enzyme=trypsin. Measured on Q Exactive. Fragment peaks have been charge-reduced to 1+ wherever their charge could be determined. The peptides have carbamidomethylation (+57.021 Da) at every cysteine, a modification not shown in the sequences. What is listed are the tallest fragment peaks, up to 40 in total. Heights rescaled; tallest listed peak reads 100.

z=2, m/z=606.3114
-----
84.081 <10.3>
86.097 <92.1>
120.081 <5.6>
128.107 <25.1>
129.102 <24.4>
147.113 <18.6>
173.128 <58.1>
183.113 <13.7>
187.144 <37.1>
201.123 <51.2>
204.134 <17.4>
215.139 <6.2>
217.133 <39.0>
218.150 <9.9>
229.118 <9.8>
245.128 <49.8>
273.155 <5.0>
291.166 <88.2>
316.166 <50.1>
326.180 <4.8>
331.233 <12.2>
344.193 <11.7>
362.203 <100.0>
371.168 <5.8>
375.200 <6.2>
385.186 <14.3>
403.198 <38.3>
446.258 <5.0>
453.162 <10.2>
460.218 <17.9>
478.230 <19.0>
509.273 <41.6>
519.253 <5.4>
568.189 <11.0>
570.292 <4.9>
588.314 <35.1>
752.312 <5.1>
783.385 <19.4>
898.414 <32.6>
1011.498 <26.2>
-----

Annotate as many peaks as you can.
{"84.081": "immonium K-NH3", "86.097": "immonium L/I", "129.102": "y1-H2O", "147.113": "y1", "173.128": "a2", "183.113": "b2-H2O", "201.123": "b2", "218.150": "y2", "331.233": "y3", "446.258": "y4", "453.162": "internal-DSSY", "783.385": "y7", "898.414": "y8", "1011.498": "y9"}

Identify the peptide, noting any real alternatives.
1. VTIDSSYDIAK, 99%